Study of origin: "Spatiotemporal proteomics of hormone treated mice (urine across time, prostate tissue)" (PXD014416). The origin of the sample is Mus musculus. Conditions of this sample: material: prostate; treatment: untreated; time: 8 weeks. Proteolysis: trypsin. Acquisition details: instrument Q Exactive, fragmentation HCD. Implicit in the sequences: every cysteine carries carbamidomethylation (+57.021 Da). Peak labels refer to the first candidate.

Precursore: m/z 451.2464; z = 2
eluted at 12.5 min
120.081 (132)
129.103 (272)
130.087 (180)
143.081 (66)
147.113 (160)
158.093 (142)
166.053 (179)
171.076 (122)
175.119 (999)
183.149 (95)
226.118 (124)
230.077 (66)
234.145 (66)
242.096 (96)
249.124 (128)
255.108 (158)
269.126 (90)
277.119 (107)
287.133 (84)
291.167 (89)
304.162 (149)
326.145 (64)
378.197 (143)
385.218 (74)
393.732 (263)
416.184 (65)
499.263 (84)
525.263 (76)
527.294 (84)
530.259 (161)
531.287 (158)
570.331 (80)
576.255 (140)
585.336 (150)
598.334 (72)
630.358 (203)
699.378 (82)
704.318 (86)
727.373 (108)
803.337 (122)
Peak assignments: 175.119: y(1), 304.162: y(2), 531.287: y(4), 630.358: y(5), 393.732: y(6)^2, 499.263: b(4), 598.334: b(5), 727.373: b(6), 158.093: y(1)-17, 287.133: y(2)-17, 385.218: y(3)-18, 255.108: b(2)-17, 699.378: a(6)
Candidates, best first:
- DRVQVER (firm, 99%)
PTMs: none
Precursor error: +0.6 ppm
Intensity explained: 45%
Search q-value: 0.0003
From protein: Peripherin (Prph, P15331)
Neutral mass: 900.478 Da
Residues the ladder does not order: none